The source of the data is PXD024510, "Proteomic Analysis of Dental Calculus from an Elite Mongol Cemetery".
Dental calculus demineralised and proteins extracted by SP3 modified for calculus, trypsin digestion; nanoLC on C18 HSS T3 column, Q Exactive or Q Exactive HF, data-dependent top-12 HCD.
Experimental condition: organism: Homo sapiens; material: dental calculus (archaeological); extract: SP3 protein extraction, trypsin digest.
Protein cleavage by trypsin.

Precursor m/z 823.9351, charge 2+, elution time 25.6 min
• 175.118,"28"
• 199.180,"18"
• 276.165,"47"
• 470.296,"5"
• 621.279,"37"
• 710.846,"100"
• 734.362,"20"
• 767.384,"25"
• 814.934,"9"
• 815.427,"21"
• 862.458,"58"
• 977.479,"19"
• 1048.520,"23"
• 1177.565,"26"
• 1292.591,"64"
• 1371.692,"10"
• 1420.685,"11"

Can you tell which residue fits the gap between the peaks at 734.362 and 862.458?
That is a gap of 128.096, so it matches lysine (K) (residue mass 128.095).

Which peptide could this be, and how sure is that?
LLKDEADKISEETR, probability 99%

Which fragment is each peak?
y1 (175.118), a2 (199.180), y2 (276.165), b4 (470.296), y5 (621.279), y12(2+) (710.846), y6 (734.362), y13(2+) (767.384), y7 (862.458), y8 (977.479), y9 (1048.520), y10 (1177.565), y11 (1292.591), b12 (1371.692), y12 (1420.685)

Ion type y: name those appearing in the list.
y1, y2, y5, y6, y7, y8, y9, y10, y11, y12 and y13.

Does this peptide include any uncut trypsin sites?
Missed sites: 2, after K3 and K8.